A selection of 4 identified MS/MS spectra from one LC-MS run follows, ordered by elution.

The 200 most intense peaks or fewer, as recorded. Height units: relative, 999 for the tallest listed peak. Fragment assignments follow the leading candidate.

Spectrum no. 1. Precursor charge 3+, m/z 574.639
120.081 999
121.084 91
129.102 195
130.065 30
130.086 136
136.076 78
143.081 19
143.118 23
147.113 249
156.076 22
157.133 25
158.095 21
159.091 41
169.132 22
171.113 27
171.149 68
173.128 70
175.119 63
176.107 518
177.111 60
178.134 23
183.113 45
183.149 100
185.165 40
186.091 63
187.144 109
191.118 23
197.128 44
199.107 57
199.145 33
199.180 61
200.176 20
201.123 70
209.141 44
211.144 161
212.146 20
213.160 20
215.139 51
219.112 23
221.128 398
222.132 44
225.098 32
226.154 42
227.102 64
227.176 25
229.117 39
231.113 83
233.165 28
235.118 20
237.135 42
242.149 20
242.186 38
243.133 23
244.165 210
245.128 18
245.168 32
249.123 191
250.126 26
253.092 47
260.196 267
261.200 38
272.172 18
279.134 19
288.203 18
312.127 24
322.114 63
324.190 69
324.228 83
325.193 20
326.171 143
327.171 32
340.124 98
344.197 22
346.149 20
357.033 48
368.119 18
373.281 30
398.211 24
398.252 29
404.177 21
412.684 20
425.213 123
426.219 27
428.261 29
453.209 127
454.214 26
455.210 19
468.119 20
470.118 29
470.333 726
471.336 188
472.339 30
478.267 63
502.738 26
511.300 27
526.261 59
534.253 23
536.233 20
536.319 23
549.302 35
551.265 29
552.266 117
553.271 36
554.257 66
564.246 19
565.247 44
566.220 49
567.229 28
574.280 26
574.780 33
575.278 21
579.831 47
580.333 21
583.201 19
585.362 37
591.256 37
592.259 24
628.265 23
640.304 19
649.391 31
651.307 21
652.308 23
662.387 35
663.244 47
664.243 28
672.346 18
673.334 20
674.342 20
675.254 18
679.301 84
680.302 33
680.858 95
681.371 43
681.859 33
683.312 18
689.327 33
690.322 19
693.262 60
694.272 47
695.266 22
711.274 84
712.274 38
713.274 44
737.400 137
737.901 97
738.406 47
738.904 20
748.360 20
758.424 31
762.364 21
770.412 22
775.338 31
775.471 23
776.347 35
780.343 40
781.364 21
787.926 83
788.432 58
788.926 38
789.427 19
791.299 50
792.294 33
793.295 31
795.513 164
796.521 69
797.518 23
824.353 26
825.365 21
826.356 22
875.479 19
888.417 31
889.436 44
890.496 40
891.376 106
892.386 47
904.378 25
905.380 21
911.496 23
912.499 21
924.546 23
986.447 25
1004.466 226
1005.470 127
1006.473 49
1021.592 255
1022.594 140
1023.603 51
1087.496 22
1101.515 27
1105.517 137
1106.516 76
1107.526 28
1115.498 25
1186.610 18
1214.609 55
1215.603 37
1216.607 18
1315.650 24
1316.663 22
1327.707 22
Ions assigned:
| m/z | ion |
|---|---|
| 120.081 | imm(F) |
| 121.084 | imm(F) isotope |
| 129.102 | y1-H2O+ |
| 130.086 | y1-NH3+ |
| 147.113 | y1+ |
| 173.128 | internal-IS-CO |
| 183.113 | internal-IS-H2O |
| 183.149 | internal-PI-CO |
| 187.144 | y3++ |
| 197.128 | internal-TI-H2O |
| 199.107 | internal-PQ[Deamidated]-CO |
| 199.180 | internal-LL-CO |
| 201.123 | internal-IS |
| 211.144 | internal-PI |
| 212.146 | internal-PI isotope |
| 215.139 | internal-TI |
| 221.128 | a2+ |
| 222.132 | a2+ isotope |
| 225.098 | internal-DH-CO |
| 227.102 | internal-PQ[Deamidated] |
| 227.176 | internal-LL |
| 229.117 | internal-ID |
| 231.113 | b2-H2O+ |
| 235.118 | internal-HP |
| 242.186 | y2-H2O+ |
| 249.123 | b2+ |
| 250.126 | b2+ isotope |
| 253.092 | internal-DH |
| 260.196 | y2+ |
| 261.200 | y2+ isotope |
| 322.114 | internal-SDH-H2O |
| 324.228 | internal-PLL |
| 326.171 | internal-PID |
| 327.171 | internal-PID isotope |
| 340.124 | internal-SDH |
| 344.197 | b3-H2O+ |
| 373.281 | y3+ |
| 398.252 | y7++ |
| 453.209 | internal-ISDH |
| 454.214 | internal-ISDH isotope |
| 455.210 | b8-H2O++ |
| 470.333 | y4+ |
| 471.336 | y4+ isotope |
| 472.339 | y4+ 2nd isotope |
| 511.300 | y9++ |
| 552.266 | internal-PQ[Deamidated]PID |
| 553.271 | internal-PQ[Deamidated]PID isotope |
| 579.831 | y10++ |
| 580.333 | y10++ isotope |
| 585.362 | y5+ |
| 649.391 | internal-PIDPLL |
| 672.346 | y12-NH3++ |
| 680.858 | y12++ |
| 683.312 | b6-H2O+ |
| 737.400 | y13++ |
| 737.901 | y13++ isotope |
| 738.406 | y13++ 2nd isotope |
| 738.904 | y13++ 3rd isotope |
| 787.926 | y14++ |
| 788.432 | y14++ isotope |
| 788.926 | y14++ 2nd isotope |
| 789.427 | y14++ 3rd isotope |
| 924.546 | y8+ |
| 1021.592 | y9+ |
| 1022.594 | y9+ isotope |
| 1023.603 | y9+ 2nd isotope |
Sequence: FTISDHPQ[Deamidated]PIDPLLK
Match confidence: 0.99
Alternative assignments: none in contention
Taxon: Homo sapiens
Order not shown by the fragments: S4-D5, P9-I10

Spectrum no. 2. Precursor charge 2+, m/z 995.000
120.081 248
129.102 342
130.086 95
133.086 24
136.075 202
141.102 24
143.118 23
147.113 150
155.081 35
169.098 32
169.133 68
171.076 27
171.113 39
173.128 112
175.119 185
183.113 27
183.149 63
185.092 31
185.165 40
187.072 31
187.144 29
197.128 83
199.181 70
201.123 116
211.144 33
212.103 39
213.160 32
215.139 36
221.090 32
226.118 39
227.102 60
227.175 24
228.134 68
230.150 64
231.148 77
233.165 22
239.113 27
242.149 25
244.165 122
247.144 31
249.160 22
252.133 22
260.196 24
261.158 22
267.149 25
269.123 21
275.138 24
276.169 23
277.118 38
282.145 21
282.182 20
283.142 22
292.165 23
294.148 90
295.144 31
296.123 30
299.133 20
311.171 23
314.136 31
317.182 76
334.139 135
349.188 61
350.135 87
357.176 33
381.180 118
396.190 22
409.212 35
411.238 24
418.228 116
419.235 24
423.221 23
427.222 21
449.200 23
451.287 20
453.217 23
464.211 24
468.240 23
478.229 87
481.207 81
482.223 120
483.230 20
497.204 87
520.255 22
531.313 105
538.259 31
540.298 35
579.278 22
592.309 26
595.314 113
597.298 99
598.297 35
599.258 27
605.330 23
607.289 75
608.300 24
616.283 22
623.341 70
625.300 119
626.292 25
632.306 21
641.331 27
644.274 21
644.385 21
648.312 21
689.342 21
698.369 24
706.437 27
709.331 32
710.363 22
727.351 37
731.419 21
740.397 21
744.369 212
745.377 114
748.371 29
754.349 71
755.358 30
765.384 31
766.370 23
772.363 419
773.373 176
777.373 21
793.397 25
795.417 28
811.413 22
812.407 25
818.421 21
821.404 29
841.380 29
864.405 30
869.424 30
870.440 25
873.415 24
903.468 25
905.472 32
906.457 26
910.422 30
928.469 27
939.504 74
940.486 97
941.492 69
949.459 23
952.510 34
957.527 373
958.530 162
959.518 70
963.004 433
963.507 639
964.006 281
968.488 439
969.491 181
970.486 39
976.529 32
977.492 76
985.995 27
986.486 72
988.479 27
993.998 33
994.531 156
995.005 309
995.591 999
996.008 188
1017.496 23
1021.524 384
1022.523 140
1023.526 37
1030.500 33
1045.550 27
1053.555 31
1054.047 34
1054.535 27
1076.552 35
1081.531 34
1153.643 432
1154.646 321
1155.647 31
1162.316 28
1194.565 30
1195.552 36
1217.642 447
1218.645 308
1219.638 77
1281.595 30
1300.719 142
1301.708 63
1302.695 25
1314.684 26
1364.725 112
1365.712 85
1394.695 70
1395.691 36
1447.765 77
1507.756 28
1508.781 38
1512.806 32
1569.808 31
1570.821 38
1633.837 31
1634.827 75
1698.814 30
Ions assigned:
| m/z | ion |
|---|---|
| 120.081 | imm(F) |
| 129.102 | y1-H2O+ |
| 130.086 | y1-NH3+ |
| 136.075 | imm(Y) |
| 147.113 | y1+ |
| 230.150 | y2-CH4SO+ |
| 275.138 | b2-NH3+ |
| 277.118 | y2-NH3+ |
| 292.165 | b2+ |
| 294.148 | y2+ |
| 296.123 | internal-PES-H2O |
| 314.136 | internal-PES |
| 317.182 | y3-CH4SO+ |
| 334.139 | internal-GEF |
| 349.188 | b3+ |
| 350.135 | internal-YGE |
| 381.180 | y3+ |
| 418.228 | y4-CH4SO+ |
| 419.235 | y4-CH4SO+ isotope |
| 423.221 | internal-PVPE |
| 464.211 | y4-H2O+ |
| 478.229 | b4+ |
| 481.207 | internal-GEFF |
| 482.223 | y4+ |
| 483.230 | y4+ isotope |
| 497.204 | internal-YGEF |
| 531.313 | y5-CH4SO+ |
| 595.314 | y5+ |
| 597.298 | a5+ |
| 598.297 | a5+ isotope |
| 607.289 | b5-H2O+ |
| 623.341 | internal-PVPESI |
| 625.300 | b5+ |
| 632.306 | b11-H2O++ |
| 689.342 | b12-NH3++ |
| 744.369 | a6+ |
| 745.377 | a6+ isotope |
| 754.349 | b6-H2O+ |
| 755.358 | b6-H2O+ isotope |
| 772.363 | b6+ |
| 795.417 | y7+ |
| 812.407 | y14-NH3++ |
| 869.424 | b7+ |
| 906.457 | y8-H2O+ |
| 940.486 | a8+ |
| 941.492 | a8+ isotope |
| 957.527 | y9-CH4SO+ |
| 958.530 | y9-CH4SO+ isotope |
| 963.004 | precursor-CH4SO++ |
| 963.507 | precursor-CH4SO++ isotope |
| 964.006 | precursor-CH4SO++ 2nd isotope |
| 968.488 | b8+ |
| 969.491 | b8+ isotope |
| 970.486 | b8+ 2nd isotope |
| 985.995 | precursor-H2O++ |
| 986.486 | precursor-NH3++ |
| 995.005 | precursor++ |
| 1021.524 | y9+ |
| 1022.523 | y9+ isotope |
| 1023.526 | y9+ 2nd isotope |
| 1153.643 | y11-CH4SO+ |
| 1154.646 | y11-CH4SO+ isotope |
| 1155.647 | y11-CH4SO+ 2nd isotope |
| 1194.565 | b10+ |
| 1217.642 | y11+ |
| 1218.645 | y11+ isotope |
| 1219.638 | y11+ 2nd isotope |
| 1281.595 | b11+ |
| 1300.719 | y12-CH4SO+ |
| 1364.725 | y12+ |
| 1394.695 | b12+ |
| 1395.691 | b12+ isotope |
| 1507.756 | b13+ |
| 1633.837 | y15-CH4SO+ |
Sequence: KYGEFFPVPESILTSM[Oxidation]K
Match confidence: 0.99
Alternative assignments: none in contention
Taxon: Homo sapiens
Order not shown by the fragments: K1-Y2, P9-E10

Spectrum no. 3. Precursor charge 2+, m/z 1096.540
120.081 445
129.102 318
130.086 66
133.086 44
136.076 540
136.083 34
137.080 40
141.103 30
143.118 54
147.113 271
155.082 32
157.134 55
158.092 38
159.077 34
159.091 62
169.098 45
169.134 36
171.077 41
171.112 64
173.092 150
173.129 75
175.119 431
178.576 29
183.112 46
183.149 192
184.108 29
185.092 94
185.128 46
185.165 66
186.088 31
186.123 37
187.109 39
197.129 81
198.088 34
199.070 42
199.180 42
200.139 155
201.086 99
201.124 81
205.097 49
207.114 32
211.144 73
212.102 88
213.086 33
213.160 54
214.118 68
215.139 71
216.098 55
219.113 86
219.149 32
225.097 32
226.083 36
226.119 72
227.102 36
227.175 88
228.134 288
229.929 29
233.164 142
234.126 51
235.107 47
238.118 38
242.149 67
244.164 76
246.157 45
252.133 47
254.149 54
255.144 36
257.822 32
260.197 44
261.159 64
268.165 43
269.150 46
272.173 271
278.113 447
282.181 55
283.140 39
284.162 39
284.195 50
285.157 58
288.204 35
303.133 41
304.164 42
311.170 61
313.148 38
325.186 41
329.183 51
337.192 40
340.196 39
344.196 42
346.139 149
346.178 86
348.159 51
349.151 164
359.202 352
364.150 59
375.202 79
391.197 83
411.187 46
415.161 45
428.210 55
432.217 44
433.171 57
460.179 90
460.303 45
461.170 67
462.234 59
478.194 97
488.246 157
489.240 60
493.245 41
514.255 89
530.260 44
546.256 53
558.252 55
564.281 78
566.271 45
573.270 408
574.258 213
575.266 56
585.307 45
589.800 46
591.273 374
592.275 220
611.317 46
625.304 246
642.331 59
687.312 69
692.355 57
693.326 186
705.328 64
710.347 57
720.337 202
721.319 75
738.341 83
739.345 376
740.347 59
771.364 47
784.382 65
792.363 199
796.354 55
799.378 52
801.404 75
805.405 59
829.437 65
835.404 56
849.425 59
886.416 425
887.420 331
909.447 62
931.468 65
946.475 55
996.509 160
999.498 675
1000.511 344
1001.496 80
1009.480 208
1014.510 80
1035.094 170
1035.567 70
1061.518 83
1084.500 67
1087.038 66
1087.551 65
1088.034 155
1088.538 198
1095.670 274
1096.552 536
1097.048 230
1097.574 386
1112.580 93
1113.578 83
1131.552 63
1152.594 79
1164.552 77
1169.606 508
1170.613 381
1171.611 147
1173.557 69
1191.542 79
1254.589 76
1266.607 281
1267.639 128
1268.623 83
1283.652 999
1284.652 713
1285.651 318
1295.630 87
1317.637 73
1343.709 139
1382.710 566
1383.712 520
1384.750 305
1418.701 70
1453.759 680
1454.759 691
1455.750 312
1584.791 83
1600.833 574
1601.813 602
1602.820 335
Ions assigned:
| m/z | ion |
|---|---|
| 120.081 | imm(F) |
| 136.076 | imm(Y) |
| 137.080 | imm(Y) isotope |
| 143.118 | internal-AV-CO |
| 158.092 | y1-NH3+ |
| 171.112 | internal-AV |
| 173.092 | a2+ |
| 175.119 | y1+ |
| 185.092 | internal-SP |
| 186.123 | internal-VN-CO |
| 199.180 | internal-IL-CO |
| 200.139 | internal-NL-CO |
| 201.086 | b2+ |
| 207.114 | internal-AY-CO |
| 214.118 | internal-VN |
| 219.113 | internal-FA |
| 227.175 | internal-IL |
| 228.134 | internal-NL |
| 233.164 | internal-LF-CO |
| 235.107 | internal-AY |
| 255.144 | y2-NH3+ |
| 261.159 | internal-LF |
| 272.173 | y2+ |
| 278.113 | internal-YN |
| 284.195 | internal-GIL |
| 285.157 | internal-AVN |
| 346.139 | b3-H2O+ |
| 349.151 | internal-AYN |
| 359.202 | y3+ |
| 364.150 | b3+ |
| 375.202 | internal-NLF |
| 391.197 | internal-YNL |
| 460.179 | b4-H2O+ |
| 461.170 | b4-NH3+ |
| 462.234 | internal-AYNL |
| 478.194 | b4+ |
| 488.246 | y4+ |
| 573.270 | b5-H2O+ |
| 574.258 | b5-NH3+ |
| 575.266 | b5-NH3+ isotope |
| 585.307 | y10++ |
| 591.273 | b5+ |
| 592.275 | b5+ isotope |
| 625.304 | y5+ |
| 642.331 | y11++ |
| 710.347 | a6+ |
| 720.337 | b6-H2O+ |
| 721.319 | b6-NH3+ |
| 738.341 | b6+ |
| 739.345 | y6+ |
| 740.347 | y6+ isotope |
| 792.363 | b7-NH3+ |
| 886.416 | y7+ |
| 887.420 | y7+ isotope |
| 999.498 | y8+ |
| 1000.511 | y8+ isotope |
| 1061.518 | b10-H2O+ |
| 1087.038 | precursor-H2O++ |
| 1112.580 | y9+ |
| 1113.578 | y9+ isotope |
| 1152.594 | y10-NH3+ |
| 1169.606 | y10+ |
| 1170.613 | y10+ isotope |
| 1171.611 | y10+ 2nd isotope |
| 1266.607 | y11-NH3+ |
| 1283.652 | y11+ |
| 1284.652 | y11+ isotope |
| 1285.651 | y11+ 2nd isotope |
| 1382.710 | y12+ |
| 1383.712 | y12+ isotope |
| 1453.759 | y13+ |
| 1454.759 | y13+ isotope |
| 1600.833 | y14+ |
Sequence: EAYNLFAVNGILFNHESPR picked at isotope +1
Match confidence: 0.85
Alternative assignments: EAYNLFAVN[Deamidated]GILFNHESPR (confidence 0.05)
Taxon: Homo sapiens
Order not shown by the fragments: E1-A2

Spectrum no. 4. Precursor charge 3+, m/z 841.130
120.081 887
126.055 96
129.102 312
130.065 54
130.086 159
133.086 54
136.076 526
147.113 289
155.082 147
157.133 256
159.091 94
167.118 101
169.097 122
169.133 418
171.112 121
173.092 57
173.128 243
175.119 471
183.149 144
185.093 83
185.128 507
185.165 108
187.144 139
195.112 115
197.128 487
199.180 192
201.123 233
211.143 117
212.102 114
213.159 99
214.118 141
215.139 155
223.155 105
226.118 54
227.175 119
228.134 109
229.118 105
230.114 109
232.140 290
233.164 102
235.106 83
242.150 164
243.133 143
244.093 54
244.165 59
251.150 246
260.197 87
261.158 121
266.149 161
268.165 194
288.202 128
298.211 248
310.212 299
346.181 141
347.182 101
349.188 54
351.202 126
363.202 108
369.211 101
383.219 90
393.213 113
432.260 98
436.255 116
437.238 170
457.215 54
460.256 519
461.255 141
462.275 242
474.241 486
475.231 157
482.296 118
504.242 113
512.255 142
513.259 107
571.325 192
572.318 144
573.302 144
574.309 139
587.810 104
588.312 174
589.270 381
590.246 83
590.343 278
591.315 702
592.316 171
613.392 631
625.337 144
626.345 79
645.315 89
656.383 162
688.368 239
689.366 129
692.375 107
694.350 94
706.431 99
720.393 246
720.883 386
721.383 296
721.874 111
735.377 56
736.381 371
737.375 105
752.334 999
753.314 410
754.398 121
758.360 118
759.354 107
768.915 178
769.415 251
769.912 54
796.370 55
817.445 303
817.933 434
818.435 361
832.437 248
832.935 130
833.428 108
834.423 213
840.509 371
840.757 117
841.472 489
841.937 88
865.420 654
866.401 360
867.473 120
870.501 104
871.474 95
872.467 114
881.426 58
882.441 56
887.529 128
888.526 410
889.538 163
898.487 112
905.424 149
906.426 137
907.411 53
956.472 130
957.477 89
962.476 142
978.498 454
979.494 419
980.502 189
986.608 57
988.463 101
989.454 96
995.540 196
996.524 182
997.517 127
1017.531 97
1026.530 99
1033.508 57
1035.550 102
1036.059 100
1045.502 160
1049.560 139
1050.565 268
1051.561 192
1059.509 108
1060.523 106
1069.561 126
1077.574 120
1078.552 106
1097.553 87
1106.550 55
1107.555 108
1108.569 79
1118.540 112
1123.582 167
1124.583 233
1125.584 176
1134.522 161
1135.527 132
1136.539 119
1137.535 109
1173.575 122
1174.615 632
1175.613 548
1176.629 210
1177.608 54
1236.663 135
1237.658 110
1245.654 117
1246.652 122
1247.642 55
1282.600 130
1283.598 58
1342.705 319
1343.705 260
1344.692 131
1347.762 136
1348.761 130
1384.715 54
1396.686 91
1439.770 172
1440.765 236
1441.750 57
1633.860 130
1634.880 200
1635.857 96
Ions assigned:
| m/z | ion |
|---|---|
| 136.076 | imm(Y) |
| 157.133 | a2+ |
| 167.118 | b2-H2O+ |
| 175.119 | y1+ |
| 185.128 | b2+ |
| 232.140 | y2+ |
| 266.149 | internal-PPA |
| 268.165 | internal-LPG |
| 298.211 | b3+ |
| 310.212 | internal-PVL |
| 346.181 | y4+ |
| 349.188 | internal-PGPP |
| 363.202 | internal-PPPA |
| 437.238 | internal-PPLQ[Deamidated] |
| 457.215 | y5-NH3+ |
| 460.256 | internal-PPPPA |
| 461.255 | internal-PPPPA isotope |
| 474.241 | y5+ |
| 587.810 | y11++ |
| 589.270 | y6+ |
| 591.315 | internal-PGPPLQ[Deamidated] |
| 592.316 | internal-PGPPLQ[Deamidated] isotope |
| 720.393 | y14++ |
| 752.334 | y7+ |
| 768.915 | y15++ |
| 769.415 | y15++ isotope |
| 769.912 | y15++ 2nd isotope |
| 817.445 | y16++ |
| 865.420 | y8+ |
| 870.501 | b9-H2O+ |
| 888.526 | b9+ |
| 978.498 | y9+ |
| 979.494 | y9+ isotope |
| 980.502 | y9+ 2nd isotope |
| 1026.530 | y20-H2O++ |
| 1035.550 | y20++ |
| 1036.059 | y20++ isotope |
| 1077.574 | y10+ |
| 1174.615 | y11+ |
| 1175.613 | y11+ isotope |
| 1245.654 | y12+ |
| 1246.652 | y12+ isotope |
| 1342.705 | y13+ |
| 1343.705 | y13+ isotope |
| 1347.762 | b14+ |
| 1348.761 | b14+ isotope |
| 1439.770 | y14+ |
| 1440.765 | y14+ isotope |
| 1633.860 | y16+ |
Sequence: ALLPGPPLQ[Deamidated]PPPPAPVLLYDQGGGR
Match confidence: 0.90
Alternative assignments: ALLPGPPLQPPPPAPVLLYDQGGGR picked at isotope +1 (confidence 0.10)
Taxon: Homo sapiens
Order not shown by the fragments: A1-L2, P4-G5, P6-Q9

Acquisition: Organism of origin: Homo sapiens. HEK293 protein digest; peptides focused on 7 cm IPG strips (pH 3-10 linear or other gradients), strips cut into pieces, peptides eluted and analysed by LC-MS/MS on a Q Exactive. Sample details: run type: fraction series; strain: HEK293; material: cells; dose: 250 µg peptide; fraction: 04. Protease used: trypsin. Frag. method: HCD.